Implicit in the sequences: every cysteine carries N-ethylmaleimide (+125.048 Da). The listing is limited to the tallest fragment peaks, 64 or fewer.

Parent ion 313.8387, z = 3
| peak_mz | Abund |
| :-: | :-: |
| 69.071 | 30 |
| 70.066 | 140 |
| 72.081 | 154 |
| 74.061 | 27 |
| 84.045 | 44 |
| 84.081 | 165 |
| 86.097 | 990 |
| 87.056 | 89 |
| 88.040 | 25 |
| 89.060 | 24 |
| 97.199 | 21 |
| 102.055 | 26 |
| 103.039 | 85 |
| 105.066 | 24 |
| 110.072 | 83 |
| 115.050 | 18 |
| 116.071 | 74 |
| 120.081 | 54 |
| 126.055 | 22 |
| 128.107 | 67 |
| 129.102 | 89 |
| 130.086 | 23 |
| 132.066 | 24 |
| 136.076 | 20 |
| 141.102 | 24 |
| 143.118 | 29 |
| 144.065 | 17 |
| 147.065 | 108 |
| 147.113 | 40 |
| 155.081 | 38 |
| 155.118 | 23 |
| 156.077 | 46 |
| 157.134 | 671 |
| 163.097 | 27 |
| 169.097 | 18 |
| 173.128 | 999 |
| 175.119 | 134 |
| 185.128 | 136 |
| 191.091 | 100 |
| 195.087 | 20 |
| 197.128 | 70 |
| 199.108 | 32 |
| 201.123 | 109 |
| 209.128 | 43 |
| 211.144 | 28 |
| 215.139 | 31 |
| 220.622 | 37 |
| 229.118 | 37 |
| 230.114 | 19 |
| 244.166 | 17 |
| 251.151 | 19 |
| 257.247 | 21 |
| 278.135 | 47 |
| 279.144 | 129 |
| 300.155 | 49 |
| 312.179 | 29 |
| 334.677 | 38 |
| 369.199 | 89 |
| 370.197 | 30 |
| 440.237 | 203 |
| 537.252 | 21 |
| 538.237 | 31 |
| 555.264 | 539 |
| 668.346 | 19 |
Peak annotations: 86.097 imm L/I | 88.040 imm D | 110.072 imm H | 157.134 int. IA-CO | 173.128 a2+ | 175.119 y1+ | 185.128 int. IA | 195.087 int. GH | 201.123 b2+ | 220.622 y4++ | 229.118 int. ID | 244.166 a3+ | 278.135 y5++ | 300.155 int. AID | 312.179 y2+ | 334.677 y6++ | 369.199 y3+ | 370.197 y7++ | 440.237 y4+ | 537.252 y5-H2O+ | 538.237 y5-NH3+ | 555.264 y5+ | 668.346 y6+
Possible identities:
1) SIAIDAGHR - very high, 99%
PTMs: none | Elemental formula: C39H66N14O13 | Explained intensity: 68% | Bonds covered: 7 of 8 | Cleavage: one end was not made by the enzyme

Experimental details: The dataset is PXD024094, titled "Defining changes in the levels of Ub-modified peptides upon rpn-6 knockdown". Species: Caenorhabditis elegans. Sample conditions: material: whole worms; genotype: wild type; time: day 5 of adulthood; extract: diGly (K-ε-GG) peptide enrichment; treatment: vector RNAi (control). Proteins were proteolysed with trypsin. Measured on Q Exactive HF (HCD).